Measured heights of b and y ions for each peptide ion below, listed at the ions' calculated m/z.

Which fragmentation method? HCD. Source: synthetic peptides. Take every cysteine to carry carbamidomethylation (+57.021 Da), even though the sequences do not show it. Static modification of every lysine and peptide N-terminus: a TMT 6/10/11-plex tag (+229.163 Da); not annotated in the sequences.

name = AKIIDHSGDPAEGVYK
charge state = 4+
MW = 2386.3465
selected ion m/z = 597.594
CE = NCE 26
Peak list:
  (270.173 90) = y2^2
  (319.707 20) = y3^2
  (376.276 230) = y1
  (408.589 10) = b7^3
  (412.739 10) = y5^2
  (427.596 10) = b8^3
  (465.938 450) = b9^3
  (496.784 130) = y7^2
  (498.289 130) = b10^3
  (500.334 50) = b5^2
  (521.968 360) = b11^3
  (539.339 839) = y2
  (564.982 559) = b12^3
  (568.863 60) = b6^2
  (583.989 999) = b13^3
  (612.379 20) = b7^2
  (617.012 240) = b14^3
  (638.407 80) = y3
  (640.890 40) = b8^2
  (671.367 30) = b15^3
  (695.429 330) = y4
  (698.403 539) = b9^2
  (746.930 20) = b10^2
  (782.448 140) = b11^2
  (824.472 130) = y5
  (846.970 120) = b12^2
  (875.480 270) = b13^2
  (895.509 30) = y6
  (925.015 80) = b14^2
  (992.561 70) = y7
  (999.660 10) = b5

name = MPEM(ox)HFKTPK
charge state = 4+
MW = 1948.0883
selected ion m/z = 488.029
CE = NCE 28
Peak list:
  (237.168 30) = y2^2
  (361.211 120) = b1
  (376.276 80) = y1
  (405.925 250) = y6^3
  (436.204 310) = b5^2
  (454.937 470) = y7^3
  (459.247 260) = b7^3
  (466.321 919) = y4^2
  (473.328 500) = y2
  (492.930 380) = b8^3
  (509.738 140) = b6^2
  (530.302 40) = y9^3
  (539.855 999) = y5^2
  (574.376 110) = y3
  (587.306 430) = b3
  (608.384 360) = y6^2
  (681.902 20) = y7^2
  (734.341 120) = b4

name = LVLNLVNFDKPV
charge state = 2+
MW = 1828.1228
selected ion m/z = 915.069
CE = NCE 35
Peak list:
  (215.139 80) = y2
  (343.254 959) = b1
  (442.323 869) = b2
  (555.407 519) = b3
  (572.397 999) = y3
  (669.450 699) = b4
  (687.424 140) = y4
  (782.534 539) = b5
  (808.003 619) = b10^2
  (834.492 170) = y5
  (856.529 40) = b11^2
  (881.602 370) = b6
  (948.535 310) = y6
  (995.645 160) = b7
  (1047.604 210) = y7
  (1142.714 60) = b8
  (1160.688 90) = y8
  (1257.740 380) = b9
  (1274.731 210) = y9
  (1387.815 130) = y10
  (1486.883 70) = y11

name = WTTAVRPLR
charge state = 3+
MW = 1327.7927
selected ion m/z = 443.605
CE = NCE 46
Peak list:
  (175.119 999) = y1
  (193.132 40) = y3^2
  (271.182 170) = y4^2
  (288.203 120) = y2
  (320.716 20) = y5^2
  (356.235 40) = y6^2
  (385.256 659) = y3
  (406.759 30) = y7^2
  (416.250 450) = b1
  (457.283 50) = y8^2
  (472.779 10) = b6^2
  (517.297 350) = b2
  (618.345 290) = b3
  (640.425 10) = y5
  (689.382 130) = b4
  (711.462 50) = y6
  (788.450 20) = b5
  (812.510 20) = y7
  (913.558 20) = y8

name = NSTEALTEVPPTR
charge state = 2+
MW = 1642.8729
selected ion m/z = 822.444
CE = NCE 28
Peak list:
  (175.119 210) = y1
  (344.213 320) = b1
  (373.219 60) = y3
  (431.245 150) = b2
  (470.272 999) = y4
  (532.293 120) = b3
  (569.341 629) = y5
  (661.335 370) = b4
  (698.383 60) = y6
  (732.373 210) = b5
  (799.431 240) = y7
  (845.457 300) = b6
  (912.515 100) = y8
  (946.504 110) = b7
  (983.552 330) = y9
  (1075.547 659) = b8
  (1112.595 100) = y10
  (1174.615 829) = b9
  (1213.642 150) = y11
  (1300.674 200) = y12

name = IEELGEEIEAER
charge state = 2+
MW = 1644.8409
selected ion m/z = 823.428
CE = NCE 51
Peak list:
  (175.119 999) = y1
  (304.162 80) = y2
  (343.254 519) = b1
  (375.199 230) = y3
  (472.297 779) = b2
  (504.241 50) = y4
  (601.339 669) = b3
  (617.325 80) = y5
  (714.424 200) = b4
  (746.368 30) = y6
  (771.445 350) = b5
  (875.411 10) = y7
  (900.488 250) = b6
  (932.432 20) = y8
  (1029.530 70) = b7
  (1045.516 20) = y9
  (1174.559 10) = y10

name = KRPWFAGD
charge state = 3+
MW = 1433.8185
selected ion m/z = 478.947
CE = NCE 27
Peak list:
  (134.045 558) = y1
  (191.066 791) = y2
  (262.103 156) = y3
  (294.218 52) = b1^2
  (372.268 272) = b2^2
  (409.172 39) = y4
  (420.795 52) = b3^2
  (513.834 143) = b4^2
  (587.368 545) = b5^2
  (622.887 999) = b6^2
  (651.398 584) = b7^2
  (692.304 91) = y6

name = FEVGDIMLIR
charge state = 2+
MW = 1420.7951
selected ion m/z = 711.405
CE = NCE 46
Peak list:
  (175.119 549) = y1
  (288.203 60) = y2
  (377.239 200) = b1
  (401.287 50) = y3
  (506.281 300) = b2
  (532.328 40) = y4
  (605.350 100) = b3
  (645.412 350) = y5
  (662.371 80) = b4
  (760.439 20) = y6
  (777.398 999) = b5
  (817.460 30) = y7
  (890.482 170) = b6
  (916.528 50) = y8
  (1021.523 60) = b7
  (1045.571 20) = y9